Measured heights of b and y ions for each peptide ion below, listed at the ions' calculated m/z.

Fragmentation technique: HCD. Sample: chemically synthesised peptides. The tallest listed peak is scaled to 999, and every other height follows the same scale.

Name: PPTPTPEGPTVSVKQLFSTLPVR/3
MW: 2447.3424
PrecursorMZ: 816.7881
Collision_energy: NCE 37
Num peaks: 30
175.12 210 y1
195.11 140 b2
296.16 270 b3
371.24 330 y3
484.32 120 y4
494.26 260 b5
585.37 160 y5
594.86 90 y10++
672.40 490 y6
720.36 230 b7
758.90 90 b15++
777.38 280 b8
815.45 40 b16++
819.47 949 y7
836.49 30 y15++
865.00 110 y16++
932.56 819 y8
975.48 280 b10
978.05 240 y18++
1028.58 50 y19++
1060.61 999 y9
1074.55 140 b11
1077.10 40 y20++
1161.58 180 b12
1188.71 460 y10
1260.65 170 b13
1287.78 110 y11
1374.81 250 y12
1388.74 60 b14
1955.10 20 y18

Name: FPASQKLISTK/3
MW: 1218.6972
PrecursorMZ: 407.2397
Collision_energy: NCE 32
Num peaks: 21
147.11 539 y1
245.13 160 b2
248.16 400 y2
281.18 20 y5++
316.17 50 b3
335.19 999 y3
345.23 10 y6++
403.20 40 b4
409.26 40 y7++
448.28 849 y4
452.78 440 y8++
488.30 639 y9++
531.26 20 b5
536.82 889 y10++
561.36 629 y5
659.35 50 b6
689.46 380 y6
772.44 20 b7
817.51 110 y7
904.55 400 y8
975.58 250 y9

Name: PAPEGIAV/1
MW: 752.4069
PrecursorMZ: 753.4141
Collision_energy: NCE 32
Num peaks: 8
169.10 180 b2
189.12 70 y2
395.19 190 b4
452.21 350 b5
565.30 410 b6
585.32 999 y6
636.34 230 b7
656.36 130 y7

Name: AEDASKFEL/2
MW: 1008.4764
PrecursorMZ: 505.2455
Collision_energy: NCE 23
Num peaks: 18
132.10 190 y1
201.09 759 b2
261.14 20 y2
316.11 230 b3
387.15 70 b4
405.21 20 y7++
408.21 30 y3
439.70 90 b8++
469.73 50 y8++
474.18 30 b5
536.31 70 y4
602.28 20 b6
623.34 240 y5
694.38 190 y6
749.35 60 b7
809.40 999 y7
878.39 240 b8
938.45 30 y8

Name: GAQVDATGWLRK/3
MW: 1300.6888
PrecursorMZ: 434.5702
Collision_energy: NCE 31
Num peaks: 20
129.07 741 b2
147.11 101 y1
208.65 22 y3++
257.12 236 b3
301.69 67 y4++
303.21 191 y2
330.20 213 y5++
356.19 11 b4
380.73 539 y6++
416.25 550 y7++
416.30 382 y3
473.76 920 y8++
523.29 618 y9++
587.32 112 y10++
602.38 281 y4
659.40 999 y5
760.45 573 y6
831.48 314 y7
946.51 494 y8
1045.58 34 y9

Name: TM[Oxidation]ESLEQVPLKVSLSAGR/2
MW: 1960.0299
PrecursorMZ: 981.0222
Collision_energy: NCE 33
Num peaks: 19
175.12 100 y1
249.09 90 b2
378.13 40 b3
390.21 50 y4
465.16 40 b4
578.25 40 b5
590.33 100 y6
689.39 90 y7
707.29 40 b6
792.46 50 y15++
817.49 60 y8
856.98 40 y16++
1027.63 999 y10
1126.69 150 y11
1254.75 150 y12
1383.80 140 y13
1496.88 70 y14
1583.91 40 y15
1712.95 40 y16

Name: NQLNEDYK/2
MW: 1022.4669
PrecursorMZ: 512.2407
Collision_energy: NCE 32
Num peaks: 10
147.11 280 y1
243.11 609 b2
310.18 949 y2
356.19 130 b3
425.20 240 y3
554.25 200 y4
668.29 819 y5
714.31 10 b6
781.37 999 y6
909.43 30 y7

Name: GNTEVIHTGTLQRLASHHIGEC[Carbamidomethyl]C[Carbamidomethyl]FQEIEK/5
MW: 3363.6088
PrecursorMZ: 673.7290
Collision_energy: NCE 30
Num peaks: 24
147.11 599 y1
172.07 781 b2
273.12 109 b3
276.16 490 y2
389.24 418 y3
518.28 672 y4
646.34 999 y5
706.81 109 y11++
708.38 73 b20+++
751.37 254 b7
775.34 272 y12++
793.41 763 y6
804.73 309 b22+++
819.40 218 y20+++
838.41 436 y21+++
852.42 218 b8
858.08 200 b23+++
872.09 690 y22+++
917.77 527 y23+++
953.44 218 y7
955.47 200 y24+++
1113.47 218 y8
1299.53 599 y10
1412.62 54 y11

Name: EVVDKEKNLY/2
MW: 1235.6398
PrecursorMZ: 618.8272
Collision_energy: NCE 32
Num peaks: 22
182.08 370 y1
229.12 999 b2
295.17 310 y2
328.19 70 b3
397.72 140 y6++
409.21 40 y3
443.21 40 b4
455.24 210 y7++
471.75 200 b8++
504.77 579 y8++
528.29 170 b9++
537.30 350 y4
554.31 210 y9++
571.31 40 b5
666.35 240 y5
700.35 150 b6
794.44 350 y6
828.45 290 b7
909.47 729 y7
942.49 140 b8
1008.54 669 y8
1055.57 50 b9

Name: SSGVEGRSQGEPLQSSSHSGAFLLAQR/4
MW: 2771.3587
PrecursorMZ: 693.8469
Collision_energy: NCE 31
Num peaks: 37
175.07 434 b2
175.12 132 y1
232.09 207 b3
331.16 132 b4
374.21 170 y3
473.22 38 b10++
487.30 207 y4
537.74 75 b11++
550.30 113 y10++
566.97 302 y16+++
586.27 57 b12++
593.82 75 y11++
600.38 132 y5
637.34 113 y12++
673.33 19 b7
680.85 207 y13++
744.88 302 y14++
747.45 132 y6
771.73 358 y22+++
801.42 189 y15++
814.74 867 y23+++
818.49 75 y7
847.77 170 y24+++
849.95 848 y16++
866.77 999 y25+++
875.51 264 y8
888.42 38 b9
895.78 38 y26+++
914.47 19 y17++
942.98 75 y18++
945.44 75 b10
962.54 377 y9
1074.48 320 b11
1099.60 94 y10
1186.63 75 y11
1273.66 38 y12
1360.70 94 y13

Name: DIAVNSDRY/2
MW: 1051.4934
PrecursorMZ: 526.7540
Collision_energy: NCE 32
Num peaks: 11
182.08 50 y1
229.12 549 b2
300.16 370 b3
338.18 130 y2
377.18 10 y6++
399.22 20 b4
453.21 30 y3
540.24 160 y4
654.28 829 y5
753.35 490 y6
824.39 999 y7

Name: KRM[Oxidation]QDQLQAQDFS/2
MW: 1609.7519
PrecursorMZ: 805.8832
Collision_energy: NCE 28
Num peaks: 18
253.12 61 y2
368.15 61 y3
458.74 41 b7++
496.20 82 y4
522.77 163 b8++
558.28 122 b9++
560.30 41 b4
567.24 41 y5
622.31 326 b10++
675.32 224 b5
679.83 999 b11++
695.30 61 y6
753.36 428 b12++
803.38 102 b6
916.47 204 b7
1044.53 184 b8
1115.56 122 b9
1243.62 61 b10